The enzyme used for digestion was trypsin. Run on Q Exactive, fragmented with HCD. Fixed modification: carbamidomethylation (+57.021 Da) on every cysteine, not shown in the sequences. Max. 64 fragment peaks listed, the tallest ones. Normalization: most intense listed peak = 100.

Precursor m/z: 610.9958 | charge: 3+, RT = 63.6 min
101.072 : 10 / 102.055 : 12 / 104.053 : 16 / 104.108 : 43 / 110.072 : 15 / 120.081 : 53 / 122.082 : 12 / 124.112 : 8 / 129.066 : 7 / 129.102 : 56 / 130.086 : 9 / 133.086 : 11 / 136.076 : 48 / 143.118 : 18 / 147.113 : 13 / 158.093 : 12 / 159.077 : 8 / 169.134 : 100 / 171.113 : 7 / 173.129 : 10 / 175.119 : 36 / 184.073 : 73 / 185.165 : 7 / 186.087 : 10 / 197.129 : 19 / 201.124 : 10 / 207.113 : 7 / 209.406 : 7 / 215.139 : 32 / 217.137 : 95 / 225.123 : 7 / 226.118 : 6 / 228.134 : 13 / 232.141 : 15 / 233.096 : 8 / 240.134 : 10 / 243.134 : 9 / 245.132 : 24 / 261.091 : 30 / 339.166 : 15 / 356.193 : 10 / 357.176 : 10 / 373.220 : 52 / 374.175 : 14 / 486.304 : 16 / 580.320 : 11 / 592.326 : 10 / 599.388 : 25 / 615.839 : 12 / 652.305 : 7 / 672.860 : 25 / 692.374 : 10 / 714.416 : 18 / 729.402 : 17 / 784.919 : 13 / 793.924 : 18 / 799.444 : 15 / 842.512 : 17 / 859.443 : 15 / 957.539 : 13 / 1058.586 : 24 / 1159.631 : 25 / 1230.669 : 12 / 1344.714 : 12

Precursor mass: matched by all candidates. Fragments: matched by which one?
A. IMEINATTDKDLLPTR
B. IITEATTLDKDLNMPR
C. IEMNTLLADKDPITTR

A
How many b and y ions does each candidate match? 19 for A, 2 for B and 5 for C.

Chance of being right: 99%
Explained peaks: 175.119 is y1, 373.220 is y3, 486.304 is y4, 599.388 is y5, 714.416 is y6, 842.512 is y7, 957.539 is y8, 1058.586 is y9, 1159.631 is y10, 580.320 is y10++, 1230.669 is y11, 615.839 is y11++, 1344.714 is y12, 672.860 is y12++, 729.402 is y13++, 793.924 is y14++, 859.443 is y15++, 245.132 is b2, 374.175 is b3, 158.093 is y1-NH3, 356.193 is y3-NH3, 784.919 is y14-H2O++, 217.137 is a2, 186.087 is internal-NA, 215.139 is internal-EI-CO, 225.123 is internal-EI-H2O, 228.134 is internal-IN, 233.096 is internal-ME-CO, 243.134 is internal-EI, 261.091 is internal-ME, 339.166 is internal-EIN-H2O, 357.176 is internal-EIN, 102.055 is imm E, 104.053 is imm M